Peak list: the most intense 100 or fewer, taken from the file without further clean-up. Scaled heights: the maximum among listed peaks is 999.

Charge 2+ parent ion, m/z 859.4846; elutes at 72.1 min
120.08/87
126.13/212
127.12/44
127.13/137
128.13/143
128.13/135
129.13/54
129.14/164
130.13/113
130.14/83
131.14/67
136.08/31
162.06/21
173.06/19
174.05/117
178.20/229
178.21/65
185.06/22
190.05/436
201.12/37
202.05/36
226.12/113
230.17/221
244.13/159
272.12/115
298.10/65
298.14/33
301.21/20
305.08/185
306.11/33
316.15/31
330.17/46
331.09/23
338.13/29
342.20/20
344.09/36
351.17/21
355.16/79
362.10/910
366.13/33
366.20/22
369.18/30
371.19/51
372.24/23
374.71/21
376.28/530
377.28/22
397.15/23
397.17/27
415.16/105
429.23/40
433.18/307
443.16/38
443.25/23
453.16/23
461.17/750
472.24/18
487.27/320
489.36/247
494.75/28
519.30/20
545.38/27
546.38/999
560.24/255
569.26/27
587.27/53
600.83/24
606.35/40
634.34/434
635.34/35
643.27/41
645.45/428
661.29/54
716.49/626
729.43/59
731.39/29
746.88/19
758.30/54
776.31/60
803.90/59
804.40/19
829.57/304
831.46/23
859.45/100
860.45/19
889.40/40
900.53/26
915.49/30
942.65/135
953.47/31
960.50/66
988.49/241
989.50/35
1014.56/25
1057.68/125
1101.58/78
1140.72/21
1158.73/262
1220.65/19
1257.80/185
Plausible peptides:
- [+42.0106]-M[+15.9949]DGVVTDLIAVGLK[+229.1629]	firm
PTMs: acetylation on the N-terminus, oxidation on M1 and a TMT 6/10/11-plex tag on K14
Chemical formula: C73[13C]4H133N16[15N]O24S
Calculated mass: 1716.9535 Da
Neutral mass: 1716.955 Da
What each peak is: 126.13 is reporter | 127.12 is reporter | 127.13 is reporter | 128.13 is reporter | 128.13 is reporter | 129.13 is reporter | 129.14 is reporter | 130.13 is reporter | 130.14 is reporter | 131.14 is reporter | 162.06 is a1 | 173.06 is internal DG | 190.05 is b1 | 201.12 is internal VT | 230.17 is whole tag | 272.12 is internal DGV | 298.10 is b3-CH4SO | 298.14 is internal VTD-H2O | 305.08 is b2 | 316.15 is internal VTD | 330.17 is internal TDL | 342.20 is internal DLI | 344.09 is b3-H2O | 362.10 is b3 | 371.19 is internal DGVV | 376.28 is y1 | 377.28 is y1 M+1 | 397.17 is b4-CH4SO | 429.23 is internal VTDL | 433.18 is a4 | 443.16 is b4-H2O | 443.25 is internal TDLI | 461.17 is b4 | 489.36 is y2 | 546.38 is y3 | 560.24 is b5 | 643.27 is b6-H2O | 645.45 is y4 | 661.29 is b6 | 716.49 is y5 | 758.30 is b7-H2O | 776.31 is b7 | 829.57 is y6 | 889.40 is b8 | 942.65 is y7 | 1057.68 is y8 | 1140.72 is y9-H2O | 1158.73 is y9 | 1257.80 is y10

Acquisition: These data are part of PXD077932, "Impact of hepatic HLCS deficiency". Taxonomy: Mus musculus. Conditions of this sample: run type: fraction series; material: liver; genotype: Hlcs floxed; time: 24 h fasted; tmt mix: eGFP-injected control and iCre-injected Hlcs liver knockout; fraction: 2. The protease here was trypsin. The instrument was Orbitrap Fusion Lumos, and the fragmentation method was HCD.